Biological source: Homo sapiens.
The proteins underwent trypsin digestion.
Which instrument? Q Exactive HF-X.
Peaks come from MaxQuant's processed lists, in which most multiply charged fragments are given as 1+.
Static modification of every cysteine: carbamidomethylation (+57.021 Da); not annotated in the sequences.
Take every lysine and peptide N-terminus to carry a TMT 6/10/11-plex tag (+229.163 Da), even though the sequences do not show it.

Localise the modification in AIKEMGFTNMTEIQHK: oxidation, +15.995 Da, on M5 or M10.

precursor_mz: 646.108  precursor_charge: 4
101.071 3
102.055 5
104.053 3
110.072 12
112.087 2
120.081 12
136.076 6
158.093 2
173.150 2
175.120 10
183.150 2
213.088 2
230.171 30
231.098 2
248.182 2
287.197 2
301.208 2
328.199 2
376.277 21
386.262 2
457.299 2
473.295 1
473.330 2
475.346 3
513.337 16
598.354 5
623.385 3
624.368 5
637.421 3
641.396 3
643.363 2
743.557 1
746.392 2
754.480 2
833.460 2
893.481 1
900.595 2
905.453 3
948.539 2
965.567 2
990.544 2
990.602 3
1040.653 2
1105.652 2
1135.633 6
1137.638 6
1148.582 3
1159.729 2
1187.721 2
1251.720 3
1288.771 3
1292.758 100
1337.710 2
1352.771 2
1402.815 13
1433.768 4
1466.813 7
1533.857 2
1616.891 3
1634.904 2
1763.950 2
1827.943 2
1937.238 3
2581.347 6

Evidence: b7 at 1251.720, b8 at 1352.771 and b9 at 1466.813. Fits M5. Does not fit M10. The peptide is AIKEM[Oxidation]GFTNMTEIQHK, with the modification on M5.

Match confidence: 0.99
Marked peaks: 101.071 [immonium Q] | 102.055 [immonium E] | 104.053 [immonium M] | 110.072 [immonium H] | 120.081 [immonium F] | 230.171 [intact tag] | 301.208 [b1] | 376.277 [y1] | 513.337 [y2] | 623.385 [y3-H2O] | 624.368 [y3-NH3] | 641.396 [y3] | 743.557 [a3] | 754.480 [y4] | 900.595 [b4] | 1040.653 [b6-CH4SO] | 1187.721 [b7-CH4SO] | 1251.720 [b7] | 1288.771 [b8-CH4SO] | 1352.771 [b8] | 1402.815 [b9-CH4SO] | 1466.813 [b9] | 1533.857 [b10-CH4SO] | 1634.904 [b11-CH4SO] | 1763.950 [b12-CH4SO] | 1827.943 [b12]